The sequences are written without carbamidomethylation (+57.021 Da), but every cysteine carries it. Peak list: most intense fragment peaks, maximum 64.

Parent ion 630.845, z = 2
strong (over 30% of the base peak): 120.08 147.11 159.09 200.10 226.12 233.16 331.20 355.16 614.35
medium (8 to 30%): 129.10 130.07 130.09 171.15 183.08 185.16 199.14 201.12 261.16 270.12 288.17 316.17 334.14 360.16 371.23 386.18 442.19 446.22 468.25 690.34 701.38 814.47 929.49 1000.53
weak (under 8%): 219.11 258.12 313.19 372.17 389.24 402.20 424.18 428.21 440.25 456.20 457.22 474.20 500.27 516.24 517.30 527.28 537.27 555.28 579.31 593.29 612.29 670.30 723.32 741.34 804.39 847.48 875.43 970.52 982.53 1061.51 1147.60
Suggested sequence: IFADLSPQEIK (0.99)
Modified residues: none
Molecular formula: C58H93N13O18
Organism: Mus musculus
Annotation: 120.08: F immonium, 129.10: y1-H2O, 130.09: y1-NH3, 147.11: y1, 233.16: a2, 261.16: b2, 334.14: FAD internal, 355.16: PQE internal, 371.23: y3-H2O, 389.24: y3, 442.19: SPQE internal, 468.25: PQEI internal, 500.27: y4-NH3, 517.30: y4, 614.35: y5, 701.38: y6, 814.47: y7, 929.49: y8, 982.53: y9-H2O, 1000.53: y9, 1147.60: y10

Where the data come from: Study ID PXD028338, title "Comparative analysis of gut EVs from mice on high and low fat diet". The sample was sourced from Mus musculus. The peptides result from digestion with trypsin. Instrument = Q Exactive HF.